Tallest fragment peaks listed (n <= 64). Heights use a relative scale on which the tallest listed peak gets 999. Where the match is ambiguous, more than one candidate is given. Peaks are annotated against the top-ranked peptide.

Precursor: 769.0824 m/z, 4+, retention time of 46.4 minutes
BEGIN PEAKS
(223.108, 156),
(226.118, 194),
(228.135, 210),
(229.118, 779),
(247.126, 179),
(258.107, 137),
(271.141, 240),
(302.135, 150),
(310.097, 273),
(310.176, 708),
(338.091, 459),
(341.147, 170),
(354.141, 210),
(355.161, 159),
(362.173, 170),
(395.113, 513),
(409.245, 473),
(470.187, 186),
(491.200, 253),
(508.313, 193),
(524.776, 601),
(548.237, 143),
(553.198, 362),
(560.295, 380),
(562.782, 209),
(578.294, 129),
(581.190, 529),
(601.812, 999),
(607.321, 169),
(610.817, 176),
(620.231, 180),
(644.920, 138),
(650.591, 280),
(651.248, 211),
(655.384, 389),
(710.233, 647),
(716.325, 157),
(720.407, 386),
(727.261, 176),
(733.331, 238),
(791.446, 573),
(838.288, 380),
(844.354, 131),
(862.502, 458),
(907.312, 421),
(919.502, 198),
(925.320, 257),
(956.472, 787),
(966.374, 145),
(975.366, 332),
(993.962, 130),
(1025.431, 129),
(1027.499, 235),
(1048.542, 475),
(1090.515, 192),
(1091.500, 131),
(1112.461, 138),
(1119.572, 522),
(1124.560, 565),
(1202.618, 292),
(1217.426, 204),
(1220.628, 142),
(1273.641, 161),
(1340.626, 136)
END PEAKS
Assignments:
m/z 310.176: y2 +YK
m/z 409.245: y3 +V
m/z 508.313: y4 +V
m/z 655.384: y5 +F
m/z 956.472: y8 +GED
m/z 1027.499: y9 +A
m/z 1124.560: y10 +P
m/z 562.782: y10^2
m/z 1340.626: y12 +TD
m/z 733.331: y25^4
m/z 338.091: b3 +C(pyrocam)GH
m/z 395.113: b4 +G
m/z 581.190: b5 +W
m/z 710.233: b6 +E
m/z 838.288: b7 +Q
m/z 925.320: b8 +S
m/z 1217.426: b10 +YE
m/z 975.366: b16^2
m/z 650.591: b16^3
m/z 907.312: b8-H2O
m/z 966.374: b16-H2O^2
m/z 310.097: a3
m/z 553.198: a5
m/z 226.118: internal PAG
m/z 258.107: internal EQ
m/z 341.147: internal DPAG
m/z 354.141: internal HTD
m/z 355.161: internal PAGE
m/z 362.173: internal DFV
m/z 470.187: internal PAGED
m/z 491.200: internal HHTD
Peptide matches:
1) C(pyrocam)GHGWEQSYEIEHHTDPAGEDFVVYK (favoured, 70%)
Neutral mass: 3072.300 Da

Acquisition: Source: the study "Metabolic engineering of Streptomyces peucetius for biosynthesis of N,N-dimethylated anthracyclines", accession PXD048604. The biological source of the sample is Streptomyces peucetius subsp. caesius. Protein cleavage by trypsin. Which instrument and fragmentation? Q Exactive HF and HCD.